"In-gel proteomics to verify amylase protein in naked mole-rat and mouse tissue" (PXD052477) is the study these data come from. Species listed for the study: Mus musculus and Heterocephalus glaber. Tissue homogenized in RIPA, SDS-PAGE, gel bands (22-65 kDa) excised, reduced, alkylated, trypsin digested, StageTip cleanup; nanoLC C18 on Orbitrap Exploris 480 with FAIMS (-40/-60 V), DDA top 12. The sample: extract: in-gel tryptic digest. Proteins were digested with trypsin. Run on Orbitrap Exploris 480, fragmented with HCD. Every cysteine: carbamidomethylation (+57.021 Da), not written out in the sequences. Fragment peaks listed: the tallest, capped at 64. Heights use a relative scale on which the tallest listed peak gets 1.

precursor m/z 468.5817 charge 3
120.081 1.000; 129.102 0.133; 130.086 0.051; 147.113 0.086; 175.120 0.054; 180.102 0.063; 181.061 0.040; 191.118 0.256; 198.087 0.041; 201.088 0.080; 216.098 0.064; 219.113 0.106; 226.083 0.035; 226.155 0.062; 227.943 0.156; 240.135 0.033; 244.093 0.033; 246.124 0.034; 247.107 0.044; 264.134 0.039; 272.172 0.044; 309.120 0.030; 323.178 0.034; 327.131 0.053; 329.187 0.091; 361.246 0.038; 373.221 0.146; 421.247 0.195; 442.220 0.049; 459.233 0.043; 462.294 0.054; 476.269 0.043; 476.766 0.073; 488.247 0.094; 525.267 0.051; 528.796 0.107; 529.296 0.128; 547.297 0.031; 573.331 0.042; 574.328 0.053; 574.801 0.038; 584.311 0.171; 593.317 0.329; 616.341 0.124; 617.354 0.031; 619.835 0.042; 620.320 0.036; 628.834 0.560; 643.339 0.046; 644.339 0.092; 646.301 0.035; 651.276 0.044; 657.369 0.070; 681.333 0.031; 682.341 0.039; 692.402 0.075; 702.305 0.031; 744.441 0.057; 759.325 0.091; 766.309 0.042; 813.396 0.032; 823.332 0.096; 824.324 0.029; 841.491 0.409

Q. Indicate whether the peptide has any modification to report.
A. No, none to report.

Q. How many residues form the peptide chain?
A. The peptide has 12 residues.

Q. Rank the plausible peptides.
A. FAESQPKKDTPR (confident)

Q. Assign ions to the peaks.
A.
175.120,y1 +R
272.172,y2 +P
373.221,y3 +T
488.247,y4 +D
616.341,y5 +K
744.441,y6 +K
841.491,y7 +P
421.247,y7^2
528.796,y9^2 +SQ
593.317,y10^2 +E
628.834,y11^2 +A
219.113,b2 +FA
476.269,y8-H2O^2
476.766,y8-NH3^2
584.311,y10-H2O^2
619.835,y11-H2O^2
620.320,y11-NH3^2
191.118,a2
198.087,SQ-H2O internal
201.088,AE internal
216.098,SQ internal
226.155,PK internal
120.081,Imm-F
529.296,y9^2 isotope

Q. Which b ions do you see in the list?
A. b2.

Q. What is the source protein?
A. Elongation factor 1-gamma (Eef1g, Q9D8N0, Mus musculus), residues 221 to 232 (other genes whose proteins hold it: 2).